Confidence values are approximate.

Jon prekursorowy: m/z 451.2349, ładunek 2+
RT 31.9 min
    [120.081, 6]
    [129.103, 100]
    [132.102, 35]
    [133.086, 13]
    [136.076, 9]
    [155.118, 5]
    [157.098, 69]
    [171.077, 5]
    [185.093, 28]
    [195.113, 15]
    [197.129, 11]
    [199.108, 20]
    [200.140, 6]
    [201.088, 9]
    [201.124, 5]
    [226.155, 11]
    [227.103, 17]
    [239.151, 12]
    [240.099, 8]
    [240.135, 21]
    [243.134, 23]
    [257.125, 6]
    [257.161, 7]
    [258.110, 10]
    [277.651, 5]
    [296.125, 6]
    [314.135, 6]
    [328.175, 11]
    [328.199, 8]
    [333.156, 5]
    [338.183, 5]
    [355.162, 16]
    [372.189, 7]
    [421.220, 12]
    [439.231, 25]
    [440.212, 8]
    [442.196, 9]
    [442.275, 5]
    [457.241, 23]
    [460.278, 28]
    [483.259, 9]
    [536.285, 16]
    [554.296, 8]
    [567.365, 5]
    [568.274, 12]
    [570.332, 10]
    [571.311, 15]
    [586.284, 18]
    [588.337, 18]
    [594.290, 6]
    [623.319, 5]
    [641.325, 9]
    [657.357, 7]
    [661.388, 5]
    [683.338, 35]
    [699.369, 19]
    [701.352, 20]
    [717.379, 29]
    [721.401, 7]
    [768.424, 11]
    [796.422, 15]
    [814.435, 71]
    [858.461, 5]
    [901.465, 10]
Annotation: 132.102 [y1]; 460.278 [y4]; 588.337 [y5]; 717.379 [y6]; 814.435 [y7]; 185.093 [b2]; 314.135 [b3]; 442.196 [b4]; 641.325 [b6]; 243.134 [y2-H2O]; 570.332 [y5-H2O]; 571.311 [y5-NH3]; 699.369 [y6-H2O]; 796.422 [y7-H2O]; 296.125 [b3-H2O]; 623.319 [b6-H2O]; 157.098 [a2]; 901.465 [p]; 199.108 [internal-PE-CO]; 200.140 [internal-KA]; 201.088 [internal-AE]; 227.103 [internal-PE]; 240.099 [internal-EQ-H2O]; 257.161 [internal-QK]; 258.110 [internal-EQ]; 328.199 [internal-QKA]; 355.162 [internal-PEQ]; 457.241 [internal-EQKA]; 483.259 [internal-PEQK]; 554.296 [internal-PEQKA]; 683.338 [internal-PEQKAE]
ID: SPEQKAEL
Assignment confidence: almost certain, 98%
Calculated monoisotopic mass: 900.4553 Da | Intensity explained: 58% | Cleavages seen: 6 of 7 | Observed mass: 900.455 Da | Stretches of unproven order: K5-A6

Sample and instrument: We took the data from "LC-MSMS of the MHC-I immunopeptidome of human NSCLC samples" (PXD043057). The biological source of the sample is Homo sapiens. Sample details: material: lung tumor tissue; clinical group: non-small cell lung carcinoma; extract: MHC class I immunoprecipitation (W6/32), eluted peptides. Proteolytic digestion was not part of the sample preparation. Mass spectrometer used: orbitrap.